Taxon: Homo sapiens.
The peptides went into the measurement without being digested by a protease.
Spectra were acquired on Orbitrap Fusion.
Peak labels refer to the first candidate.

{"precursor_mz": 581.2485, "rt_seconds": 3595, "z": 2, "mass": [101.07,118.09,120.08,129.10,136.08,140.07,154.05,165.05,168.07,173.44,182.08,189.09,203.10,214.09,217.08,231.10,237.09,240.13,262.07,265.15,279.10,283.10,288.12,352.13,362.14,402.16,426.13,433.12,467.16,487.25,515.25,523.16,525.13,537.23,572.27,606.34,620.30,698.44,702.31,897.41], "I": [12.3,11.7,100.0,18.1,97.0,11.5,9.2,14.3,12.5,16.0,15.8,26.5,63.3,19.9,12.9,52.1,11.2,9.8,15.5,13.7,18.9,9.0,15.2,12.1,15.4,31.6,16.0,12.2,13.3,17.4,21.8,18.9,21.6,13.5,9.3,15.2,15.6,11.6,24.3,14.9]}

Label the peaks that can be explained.
y1 +Y 182.08
b2 +TE 231.10
b3 +G 288.12
b4 +N 402.16
b5 +I 515.25
b6 +G 572.27
y2-NH3 279.10
y3-NH3 426.13
b7-NH3 702.31
a2 203.10
a5 487.25
internal GFM[+15.9949] 352.13
Imm-F 120.08
Imm-Y 136.08

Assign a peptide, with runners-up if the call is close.
TEGNIGFM[+15.9949]NY
Reliability: 99%

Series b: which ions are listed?
b2, b3, b4, b5 and b6.

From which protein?
Long-chain fatty acid transport protein 2 (SLC27A2, O14975), residues 365 to 374.